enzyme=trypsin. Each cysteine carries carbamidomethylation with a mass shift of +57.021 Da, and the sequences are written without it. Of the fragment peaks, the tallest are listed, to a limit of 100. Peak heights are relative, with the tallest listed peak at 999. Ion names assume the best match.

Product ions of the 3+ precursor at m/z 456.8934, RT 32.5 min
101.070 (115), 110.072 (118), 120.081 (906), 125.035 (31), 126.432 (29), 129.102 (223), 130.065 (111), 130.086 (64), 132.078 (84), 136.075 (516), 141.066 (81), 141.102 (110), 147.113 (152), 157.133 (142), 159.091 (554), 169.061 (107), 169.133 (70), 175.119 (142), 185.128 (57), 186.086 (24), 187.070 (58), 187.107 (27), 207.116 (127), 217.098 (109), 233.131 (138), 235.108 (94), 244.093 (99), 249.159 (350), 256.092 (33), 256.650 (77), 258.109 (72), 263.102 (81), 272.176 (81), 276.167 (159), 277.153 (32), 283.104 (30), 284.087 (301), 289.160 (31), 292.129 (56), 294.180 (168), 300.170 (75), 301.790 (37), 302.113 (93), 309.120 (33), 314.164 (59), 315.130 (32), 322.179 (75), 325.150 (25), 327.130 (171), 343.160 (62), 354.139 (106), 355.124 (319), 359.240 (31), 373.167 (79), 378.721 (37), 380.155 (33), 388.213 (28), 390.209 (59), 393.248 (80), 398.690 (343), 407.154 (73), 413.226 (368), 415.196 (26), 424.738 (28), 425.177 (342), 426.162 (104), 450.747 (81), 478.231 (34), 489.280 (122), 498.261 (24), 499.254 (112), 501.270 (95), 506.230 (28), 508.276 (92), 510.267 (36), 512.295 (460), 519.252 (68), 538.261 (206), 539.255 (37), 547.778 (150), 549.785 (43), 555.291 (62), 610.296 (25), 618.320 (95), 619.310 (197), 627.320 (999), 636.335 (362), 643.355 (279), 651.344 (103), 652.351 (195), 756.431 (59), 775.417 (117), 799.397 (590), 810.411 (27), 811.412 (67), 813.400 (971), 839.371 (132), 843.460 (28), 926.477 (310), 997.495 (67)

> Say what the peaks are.
175.119,y1 +R
276.167,y2 +T
413.226,y3 +H
207.116,y3(2+)
512.295,y4 +V
256.650,y4(2+)
627.320,y5 +D
314.164,y5(2+)
813.400,y6 +W
926.477,y7 +L
186.086,b2 +QG
610.296,y5-NH3
398.690,y6-NH3(2+)
169.061,b2-NH3
283.104,b3-H2O
284.087,b3-NH3
354.139,b4-H2O
355.124,b4-NH3
425.177,b5-H2O
426.162,b5-NH3
538.261,b6-H2O
839.371,b8-H2O
101.070,a1
157.133,int(AL-CO)
185.128,int(AL)
187.070,int(DA)
244.093,int(GDA)
258.109,int(DAA)
272.176,int(LW-CO)
300.170,int(LW)
302.113,int(WD)
315.130,int(GDAA)
415.196,int(LWD)
110.072,immonium H
159.091,immonium W

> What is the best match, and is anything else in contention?
#1 QGDAALWDVHTR, probability 99%

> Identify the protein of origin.
Rhamnogalacturonase A/B/Epimerase-like pectate lyase domain-containing protein (SMACR_09511, A0A8S8ZC93), residues 701 to 712.

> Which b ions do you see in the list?
b2.